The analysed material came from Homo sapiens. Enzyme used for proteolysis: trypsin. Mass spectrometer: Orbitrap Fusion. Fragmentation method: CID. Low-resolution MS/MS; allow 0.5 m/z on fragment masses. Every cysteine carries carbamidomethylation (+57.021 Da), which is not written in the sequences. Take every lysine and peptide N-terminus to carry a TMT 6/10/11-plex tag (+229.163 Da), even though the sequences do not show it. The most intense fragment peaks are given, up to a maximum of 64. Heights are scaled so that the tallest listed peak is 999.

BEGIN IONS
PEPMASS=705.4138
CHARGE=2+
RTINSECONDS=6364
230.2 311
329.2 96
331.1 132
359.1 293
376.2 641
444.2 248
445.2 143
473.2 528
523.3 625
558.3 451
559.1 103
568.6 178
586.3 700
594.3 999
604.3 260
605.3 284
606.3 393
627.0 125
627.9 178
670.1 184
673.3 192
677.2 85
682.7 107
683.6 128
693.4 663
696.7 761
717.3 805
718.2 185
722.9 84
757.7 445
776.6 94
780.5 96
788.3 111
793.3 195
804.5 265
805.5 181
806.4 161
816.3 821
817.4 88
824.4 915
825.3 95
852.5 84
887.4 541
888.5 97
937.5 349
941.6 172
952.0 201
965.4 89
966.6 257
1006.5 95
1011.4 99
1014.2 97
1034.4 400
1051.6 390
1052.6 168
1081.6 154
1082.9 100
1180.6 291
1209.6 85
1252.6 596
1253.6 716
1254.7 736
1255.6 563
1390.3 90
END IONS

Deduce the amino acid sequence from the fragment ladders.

With m/z 705.4138 and charge 2+, the precursor has a neutral mass of 1408.813 Da.

The y-ion series, read from the C-terminus, with a start of 19.018 (water plus a proton):
y1 376.2: +357.2 = K(+229.16)
y2 523.3: +147.1 = F
y3 594.3: +71.0 = A
y4 693.4: +99.1 = V
y5 824.4: +131.0 = M
y6 937.5: +113.1 = L/I
y7 1051.6: +114.1 = N
Final y -> MH+: 358.2 = E with the terminal +229.16

b series, read from the N-terminus, beginning at a proton (1.007):
b1 359.1: +358.1 = E with the terminal +229.16
b2 473.2: +114.1 = N
b3 586.3: +113.1 = L/I
b4 717.3: +131.0 = M
b5 816.3: +99.0 = V
b6 887.4: +71.1 = A
b7 1034.4: +147.0 = F
Interval from the last b ion to the full peptide (MH+ less H2O): 357.4 = K(+229.16)

The peptide that matches is ENIMVAFK, with a calculated mass of 1408.815 Da. These steps cannot tell L from I.

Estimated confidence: confident
Identified fragments:
a1 331.1
b1 359.1
y1 376.2
b2 473.2
y2 523.3
a3 558.3
b3 586.3
y3 594.3
y4 693.4
parent-H2O(2+) 696.7
b4 717.3
b4 iso1 718.2
b5 816.3
b5 iso1 817.4
y5 824.4
y5 iso1 825.3
b6 887.4
b6 iso1 888.5
y6 937.5
a7 1006.5
b7 1034.4
y7 1051.6
y7 iso1 1052.6